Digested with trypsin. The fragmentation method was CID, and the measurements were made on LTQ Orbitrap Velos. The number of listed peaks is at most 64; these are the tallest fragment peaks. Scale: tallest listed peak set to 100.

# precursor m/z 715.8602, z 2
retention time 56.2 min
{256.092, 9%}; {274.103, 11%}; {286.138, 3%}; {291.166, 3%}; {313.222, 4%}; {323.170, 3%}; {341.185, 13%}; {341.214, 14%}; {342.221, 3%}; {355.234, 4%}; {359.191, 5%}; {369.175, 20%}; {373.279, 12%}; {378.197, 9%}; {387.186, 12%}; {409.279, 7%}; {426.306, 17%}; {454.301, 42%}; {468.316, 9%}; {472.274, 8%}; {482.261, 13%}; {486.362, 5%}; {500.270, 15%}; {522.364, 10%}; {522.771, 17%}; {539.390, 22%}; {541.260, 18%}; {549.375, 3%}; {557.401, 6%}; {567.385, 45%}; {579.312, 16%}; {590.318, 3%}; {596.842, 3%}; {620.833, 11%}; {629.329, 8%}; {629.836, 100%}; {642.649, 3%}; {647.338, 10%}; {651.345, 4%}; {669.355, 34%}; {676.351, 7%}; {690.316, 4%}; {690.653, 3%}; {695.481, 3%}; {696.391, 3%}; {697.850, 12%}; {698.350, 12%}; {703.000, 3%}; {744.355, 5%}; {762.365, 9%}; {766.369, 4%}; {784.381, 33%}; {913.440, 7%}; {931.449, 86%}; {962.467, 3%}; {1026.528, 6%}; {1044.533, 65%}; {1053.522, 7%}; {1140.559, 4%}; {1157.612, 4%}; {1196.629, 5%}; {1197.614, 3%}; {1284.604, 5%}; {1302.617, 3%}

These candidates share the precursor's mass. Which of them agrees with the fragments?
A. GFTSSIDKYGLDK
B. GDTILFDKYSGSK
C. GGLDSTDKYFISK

GDTILFDKYSGSK, candidate B. Matched b and y fragment ions: 1 for A, 19 for B and 1 for C.

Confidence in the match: near certain
Explained peaks: y11++ at 629.836 | y8 at 931.449 | y9 at 1044.533 | y6 at 669.355 | y7 at 784.381 | b4-H2O at 369.175 | y5 at 541.260 | y9++ at 522.771 | y10++ at 579.312 | b5 at 500.270 | b5-H2O at 482.261 | b4 at 387.186 | y11-H2O++ at 620.833 | b3 at 274.103 | b6 at 647.338 | y4 at 378.197 | b3-H2O at 256.092 | b7 at 762.365 | a5 at 472.274 | b6-H2O at 629.329 | y8-H2O at 913.440 | b9 at 1053.522 | y9-H2O at 1026.528 | a4 at 359.191 | b7-H2O at 744.355 | b12 at 1284.604 | y7-H2O at 766.369 | b10 at 1140.559 | y10 at 1157.612 | y6-H2O at 651.345 | y3 at 291.166